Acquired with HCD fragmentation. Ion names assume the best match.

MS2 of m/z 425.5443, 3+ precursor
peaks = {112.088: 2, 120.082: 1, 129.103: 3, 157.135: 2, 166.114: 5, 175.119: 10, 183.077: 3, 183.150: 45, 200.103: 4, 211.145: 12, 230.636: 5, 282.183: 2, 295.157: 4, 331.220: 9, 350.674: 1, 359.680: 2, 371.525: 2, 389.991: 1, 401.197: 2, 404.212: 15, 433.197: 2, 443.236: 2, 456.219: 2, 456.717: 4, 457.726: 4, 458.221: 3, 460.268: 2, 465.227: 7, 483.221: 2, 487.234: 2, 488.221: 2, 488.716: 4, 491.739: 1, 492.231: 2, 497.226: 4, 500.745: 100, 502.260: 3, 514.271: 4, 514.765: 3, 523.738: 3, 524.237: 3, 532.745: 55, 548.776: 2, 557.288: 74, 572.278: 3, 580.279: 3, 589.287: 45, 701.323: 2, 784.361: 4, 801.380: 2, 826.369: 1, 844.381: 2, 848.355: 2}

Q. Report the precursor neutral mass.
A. Using (m/z − 1.00728) × 3, the mass is 1273.611 Da.

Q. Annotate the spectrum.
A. y8-CH4SO^2 at 500.745; y9-CH4SO^2 at 557.288; y8^2 at 532.745; y9^2 at 589.287; a2 at 183.150; precursor-CH4SO^3 at 404.212; b2 at 211.145; y1 at 175.119; y2 at 331.220; y7-CH4SO^2 at 465.227; y3^2 at 230.636; y2^2 at 166.114; y7-NH3^2 at 488.716; y7^2 at 497.226; internal AQ at 200.103; y4^2 at 295.157; y4-NH3 at 572.278; y9-H2O^2 at 580.279; y8-NH3^2 at 524.237; y8-H2O^2 at 523.738; b3 at 282.183; y5-NH3 at 701.323; y3 at 460.268; y6-CH4SO^2 at 401.197; y3-NH3 at 443.236; y6-NH3 at 848.355; imm. R-NH3 at 112.088; y5^2 at 359.680; y6^2 at 433.197; y7-H2O^2 at 488.221; y5-H2O^2 at 350.674

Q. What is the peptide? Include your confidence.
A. PLAQM(+15.99)EEERR, probability 99%

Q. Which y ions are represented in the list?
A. y1, y2, y3, y4, y5, y6, y7, y8 and y9.

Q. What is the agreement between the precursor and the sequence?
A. By calculation the m/z is 425.5434, which means an error of +2.0 ppm.

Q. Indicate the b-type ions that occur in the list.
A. b2 and b3.

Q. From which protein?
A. Septin-7 (SEPTIN7, Q16181), residues 335 to 344.